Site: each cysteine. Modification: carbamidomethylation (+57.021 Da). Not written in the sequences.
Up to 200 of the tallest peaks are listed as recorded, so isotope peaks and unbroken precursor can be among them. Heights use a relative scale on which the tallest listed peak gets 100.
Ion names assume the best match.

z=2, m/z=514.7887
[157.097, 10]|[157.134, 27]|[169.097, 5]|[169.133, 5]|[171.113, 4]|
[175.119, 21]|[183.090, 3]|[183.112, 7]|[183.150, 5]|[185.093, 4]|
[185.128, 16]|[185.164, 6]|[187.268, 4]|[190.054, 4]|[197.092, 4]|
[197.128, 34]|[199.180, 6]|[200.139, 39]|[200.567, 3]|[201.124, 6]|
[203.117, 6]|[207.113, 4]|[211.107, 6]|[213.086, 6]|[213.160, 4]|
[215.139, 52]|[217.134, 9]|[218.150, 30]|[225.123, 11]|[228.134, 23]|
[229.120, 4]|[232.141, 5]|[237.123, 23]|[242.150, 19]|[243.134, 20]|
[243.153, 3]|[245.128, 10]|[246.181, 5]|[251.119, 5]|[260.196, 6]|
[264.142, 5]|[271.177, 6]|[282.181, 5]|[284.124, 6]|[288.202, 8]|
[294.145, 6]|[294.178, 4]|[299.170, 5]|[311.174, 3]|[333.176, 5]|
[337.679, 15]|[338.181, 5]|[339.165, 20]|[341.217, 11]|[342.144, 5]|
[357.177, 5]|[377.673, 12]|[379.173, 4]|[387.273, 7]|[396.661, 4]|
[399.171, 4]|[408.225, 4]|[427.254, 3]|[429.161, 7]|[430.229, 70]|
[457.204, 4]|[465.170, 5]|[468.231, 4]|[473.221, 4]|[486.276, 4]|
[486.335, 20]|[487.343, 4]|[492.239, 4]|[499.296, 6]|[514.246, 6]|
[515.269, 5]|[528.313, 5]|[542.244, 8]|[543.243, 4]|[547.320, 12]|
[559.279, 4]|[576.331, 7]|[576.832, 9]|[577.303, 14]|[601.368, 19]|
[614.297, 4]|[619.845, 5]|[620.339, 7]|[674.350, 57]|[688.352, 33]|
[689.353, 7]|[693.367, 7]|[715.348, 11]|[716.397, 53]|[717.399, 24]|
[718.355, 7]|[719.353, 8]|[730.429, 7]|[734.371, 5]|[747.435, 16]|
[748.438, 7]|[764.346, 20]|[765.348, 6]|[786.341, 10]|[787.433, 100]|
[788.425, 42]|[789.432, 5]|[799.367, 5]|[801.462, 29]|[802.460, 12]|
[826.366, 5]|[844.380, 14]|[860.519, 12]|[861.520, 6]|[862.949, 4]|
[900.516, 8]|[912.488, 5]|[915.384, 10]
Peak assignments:
| m/z | ion |
|---|---|
| 175.12 | y1 |
| 242.15 | b3 |
| 243.15 | b3 isotope |
| 271.18 | y2-NH3 |
| 288.20 | y2 |
| 387.27 | y3 |
| 427.25 | int. DVVI |
| 486.28 | y9(2+) |
| 486.34 | y4 |
| 487.34 | y4 isotope |
| 601.37 | y5 |
| 716.40 | y6 |
| 717.40 | y6 isotope |
| 787.43 | y7 |
| 900.52 | y8 |
Top hit: GAIAN[+0.9840]DVVIR (confident)
Monoisotopic mass: 1027.5662 Da
Error: -3.3 ppm
Explained intensity: 21%
Bonds covered: 9 of 9
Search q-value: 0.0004
Order taken from the database: none

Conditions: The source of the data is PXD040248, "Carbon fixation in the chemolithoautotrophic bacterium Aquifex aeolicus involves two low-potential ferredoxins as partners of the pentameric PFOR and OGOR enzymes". Material from Aquifex aeolicus was analysed. Sample conditions: strain: VF5; material: cells; medium: SME mineral medium with thiosulfate under H2/CO2; time: late exponential phase; extract: total protein extract (5% SDS), S-Trap digestion. Proteins were subjected to digestion with trypsin. The mass spectrometer used was Q Exactive, with HCD as the fragmentation method.